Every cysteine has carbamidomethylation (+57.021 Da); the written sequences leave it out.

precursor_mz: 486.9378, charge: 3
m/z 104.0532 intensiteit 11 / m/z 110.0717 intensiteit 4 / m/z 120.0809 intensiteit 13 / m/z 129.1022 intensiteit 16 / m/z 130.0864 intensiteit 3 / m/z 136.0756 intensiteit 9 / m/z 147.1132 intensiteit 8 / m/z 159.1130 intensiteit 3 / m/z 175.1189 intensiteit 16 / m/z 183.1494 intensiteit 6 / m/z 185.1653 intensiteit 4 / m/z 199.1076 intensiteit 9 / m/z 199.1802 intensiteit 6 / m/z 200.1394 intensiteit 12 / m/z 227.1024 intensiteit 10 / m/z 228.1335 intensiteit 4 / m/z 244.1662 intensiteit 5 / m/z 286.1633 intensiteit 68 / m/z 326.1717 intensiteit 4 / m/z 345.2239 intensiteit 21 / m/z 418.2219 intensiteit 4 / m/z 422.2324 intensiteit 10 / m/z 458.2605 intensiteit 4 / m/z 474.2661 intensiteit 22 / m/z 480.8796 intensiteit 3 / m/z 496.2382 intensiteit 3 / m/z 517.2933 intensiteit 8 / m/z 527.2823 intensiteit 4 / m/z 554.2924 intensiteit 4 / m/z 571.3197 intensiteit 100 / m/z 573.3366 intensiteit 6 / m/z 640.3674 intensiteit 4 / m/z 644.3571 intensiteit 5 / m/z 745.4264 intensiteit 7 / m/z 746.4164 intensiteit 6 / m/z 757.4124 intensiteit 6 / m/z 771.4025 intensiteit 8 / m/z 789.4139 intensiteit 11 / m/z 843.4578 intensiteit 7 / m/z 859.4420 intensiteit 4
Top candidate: TDKLIMSVPEVAR
Reliability: secure
Lower-ranked matches: none
Explained intensity: 64%
Bond coverage: 7 of 12
Protein: Cation efflux system protein CusA (cusA, Q8XBY1)
Protein positions: 590-602
Order taken from the database: T1-L4, I5-M6, V11-A12
Fragment ions:
y1 +R	175.12
y3 +VA	345.22
y4 +E	474.27
y5 +P	571.32
y5^2	286.16
y7 +SV	757.41
b4	458.26
b7 +IMS	789.41
y5-NH3	554.29
b7-H2O	771.40
int(PE-CO)	199.11
int(PE)	227.10
int(VPE)	326.17
imm. M	104.05

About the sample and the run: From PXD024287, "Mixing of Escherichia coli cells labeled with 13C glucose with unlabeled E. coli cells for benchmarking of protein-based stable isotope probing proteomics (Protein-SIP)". The biological material was derived from Escherichia coli. Benchmark for protein-based stable isotope probing (Protein-SIP) algorithms. Escherichia coli was grown to near-complete labeling on M9 glucose in which 1% or 10% of the glucose was single-carbon (13C2) or fully labeled (13C1-6) 13C glucose, in triplicate cultures. Labeled cells were then mixed with unlabeled cells at fixed ratios (50% to 99% unlabeled) to test quantification of partial labeling. SDT lysis at 95 °C, FASP tryptic digestion; 400 ng peptides on a C18 precolumn and 50 cm PepMap C18 EASY-Spray column, 140 min gradient, Q Exactive Plus, MS1 resolution 70,000. Conditions of this sample: strain: K-12; material: cell pellet; medium: M9 minimal medium with glucose. Proteins were proteolysed with trypsin. Spectra were acquired by HCD fragmentation; the instrument was Q Exactive Plus.